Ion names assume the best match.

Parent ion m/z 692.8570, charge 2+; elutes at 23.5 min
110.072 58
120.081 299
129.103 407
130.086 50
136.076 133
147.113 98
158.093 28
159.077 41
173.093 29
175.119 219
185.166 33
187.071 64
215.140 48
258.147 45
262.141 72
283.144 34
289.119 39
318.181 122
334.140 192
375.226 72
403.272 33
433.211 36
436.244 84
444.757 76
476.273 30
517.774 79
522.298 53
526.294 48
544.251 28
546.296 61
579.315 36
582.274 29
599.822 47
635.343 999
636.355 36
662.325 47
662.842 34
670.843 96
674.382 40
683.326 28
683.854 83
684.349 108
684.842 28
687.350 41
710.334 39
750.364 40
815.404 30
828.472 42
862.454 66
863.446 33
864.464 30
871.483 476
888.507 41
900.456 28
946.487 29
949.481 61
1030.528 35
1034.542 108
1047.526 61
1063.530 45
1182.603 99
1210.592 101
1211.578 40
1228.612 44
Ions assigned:
* 175.119 = y1 +R
* 635.343 = y5
* 318.181 = y5^2
* 888.507 = y7 +PR
* 444.757 = y7^2
* 526.294 = y8^2 +Y
* 599.822 = y9^2 +F
* 187.071 = b2 +DA
* 334.140 = b3 +F
* 750.364 = b6 +YPR
* 946.487 = b8 +PV
* 1047.526 = b9 +T
* 1210.592 = b10 +Y
* 158.093 = y1-NH3
* 871.483 = y7-NH3
* 436.244 = y7-NH3^2
* 1034.542 = y8-NH3
* 517.774 = y8-NH3^2
* 159.077 = a2
* 1182.603 = a10
* 683.854 = prec-H2O^2
* 684.349 = prec-NH3^2
* 120.081 = immonium F
* 136.076 = immonium Y
Candidate: DAFYPRPVTYR (confidence 0.99)
Mods: none | Chemical formula: C65H93N17O17 | Mass error: +4.3 ppm | Cleavages seen: 7 of 10 | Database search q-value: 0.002 | Neutral mass: 1383.699 Da | Cleavage: one end was not made by the enzyme

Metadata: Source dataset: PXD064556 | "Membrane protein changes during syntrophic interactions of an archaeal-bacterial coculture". Organisms in this study: Nitratidesulfovibrio vulgaris str. Hildenborough and Methanococcus maripaludis S2. Proteolysis: trypsin. Recorded with HCD fragmentation (instrument: Orbitrap Exploris 480).